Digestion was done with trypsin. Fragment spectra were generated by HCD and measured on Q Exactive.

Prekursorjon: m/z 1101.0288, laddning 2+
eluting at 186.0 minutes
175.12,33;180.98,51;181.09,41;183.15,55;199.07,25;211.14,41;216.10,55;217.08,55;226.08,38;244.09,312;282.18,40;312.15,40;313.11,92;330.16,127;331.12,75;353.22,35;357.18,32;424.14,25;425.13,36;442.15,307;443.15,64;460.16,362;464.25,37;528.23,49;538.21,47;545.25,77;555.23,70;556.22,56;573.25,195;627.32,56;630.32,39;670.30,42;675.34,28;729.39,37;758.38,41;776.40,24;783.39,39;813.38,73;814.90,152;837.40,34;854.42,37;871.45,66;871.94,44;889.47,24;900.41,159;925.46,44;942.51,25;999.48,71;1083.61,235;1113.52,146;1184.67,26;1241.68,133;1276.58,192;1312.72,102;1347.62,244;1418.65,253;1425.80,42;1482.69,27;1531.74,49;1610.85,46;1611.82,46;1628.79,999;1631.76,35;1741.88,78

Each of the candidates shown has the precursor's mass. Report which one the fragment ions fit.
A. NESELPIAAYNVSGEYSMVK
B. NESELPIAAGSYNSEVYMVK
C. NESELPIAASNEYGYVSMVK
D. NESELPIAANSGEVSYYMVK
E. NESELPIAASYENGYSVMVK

A; NESELPIAAYNVSGEYSMVK.

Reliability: almost certain
Fragment assignments: 1628.79 -> y15 | 460.16 -> b4 | 244.09 -> b2 | 442.15 -> b4-H2O | 1418.65 -> y13 | 1347.62 -> y12 | 573.25 -> b5 | 1276.58 -> y11 | 900.41 -> y8 | 814.90 -> y15++ | 1113.52 -> y10 | 330.16 -> int(SEL) | 313.11 -> b3-H2O | 1741.88 -> y16 | 545.25 -> a5 | 331.12 -> b3 | 813.38 -> y7 | 999.48 -> y9 | 555.23 -> b5-H2O | 556.22 -> b5-NH3 | 627.32 -> y5 | 183.15 -> int(LP-CO) | 217.08 -> int(ES) | 216.10 -> a2 | 1531.74 -> y14 | 925.46 -> b9 | 670.30 -> b6 | 211.14 -> int(LP) | 282.18 -> int(PIA) | 312.15 -> int(SEL-H2O) | 630.32 -> int(PIAAYN) | 783.39 -> b7 | 226.08 -> b2-H2O | 464.25 -> y4 | 854.42 -> b8 | 353.22 -> int(PIAA) | 837.40 -> b8-NH3 | 199.07 -> int(ES-H2O)